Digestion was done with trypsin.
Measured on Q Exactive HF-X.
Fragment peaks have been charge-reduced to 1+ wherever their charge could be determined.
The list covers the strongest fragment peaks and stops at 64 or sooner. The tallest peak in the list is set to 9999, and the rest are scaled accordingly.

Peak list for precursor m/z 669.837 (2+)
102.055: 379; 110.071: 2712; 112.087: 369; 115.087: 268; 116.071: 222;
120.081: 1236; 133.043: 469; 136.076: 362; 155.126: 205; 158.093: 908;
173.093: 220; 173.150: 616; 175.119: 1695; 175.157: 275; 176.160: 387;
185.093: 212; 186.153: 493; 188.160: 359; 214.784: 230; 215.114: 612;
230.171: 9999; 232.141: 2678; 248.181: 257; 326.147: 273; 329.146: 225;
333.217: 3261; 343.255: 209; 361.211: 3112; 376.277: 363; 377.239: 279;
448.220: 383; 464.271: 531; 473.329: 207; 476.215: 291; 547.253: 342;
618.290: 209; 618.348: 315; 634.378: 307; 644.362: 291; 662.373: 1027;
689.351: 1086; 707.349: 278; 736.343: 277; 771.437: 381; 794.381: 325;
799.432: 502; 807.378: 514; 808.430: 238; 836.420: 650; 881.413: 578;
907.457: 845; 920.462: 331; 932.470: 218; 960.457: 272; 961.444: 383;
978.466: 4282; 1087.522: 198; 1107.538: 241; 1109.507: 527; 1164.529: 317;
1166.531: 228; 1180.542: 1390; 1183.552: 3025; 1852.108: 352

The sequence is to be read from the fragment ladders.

Precursor record: m/z 669.837 | charge 2+ | neutral mass 1337.659 Da.

For the y series, read from the C-terminus and start from water plus a proton (19.018):
y1 175.119: +156.101 = R
y2 232.141: +57.022 = G
y? 707.349: +475.208 = an unresolved gap
y? 794.381: +87.032 = S
y? 881.413: +87.032 = S
y? 978.466: +97.053 = P
Mass difference, last y ion to MH+: 360.20 = M with the terminal +229.16

b series, read from the N-terminus, beginning at a proton (1.007):
b1 361.211: +360.204 = M with the terminal +229.16
b? 689.351: +328.140 = an unresolved gap
b? 836.420: +147.069 = F
b? 907.457: +71.037 = A
b? 1107.538: +200.081 = possibly A + E (order not shown)
What remains between the final b ion and the whole peptide (MH+, less water)? 213.12 = possibly G + R, or N + V (order not shown)

The complement of y 707.349 lies 57.03 from b 689.351: G

From these steps alone: (tmt)-MPSSGFA<200.081>GR.

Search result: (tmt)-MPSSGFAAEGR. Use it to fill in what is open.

200.081 = AE (calculated 200.080)
The peptide's calculated mass is 1337.660 Da.

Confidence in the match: firm, 99%
Fragment annotation: 230.17 cleaved tag, 978.47 y10, 333.22 a1, 361.21 b1, 232.14 y2, 175.12 y1, 120.08 immonium F, 689.35 b5, 158.09 y1-17, 907.46 b7, 836.42 b6, 215.11 y2-17, 881.41 y9, 961.44 y10-17, 102.06 immonium E, 112.09 immonium R-17, 547.25 PSSGFA internal, 794.38 y8, 476.22 PSSGF internal, 707.35 y7, 960.46 y10-18, 1107.54 b9, 808.43 a6, 329.15 PSSG internal, 185.09 PS internal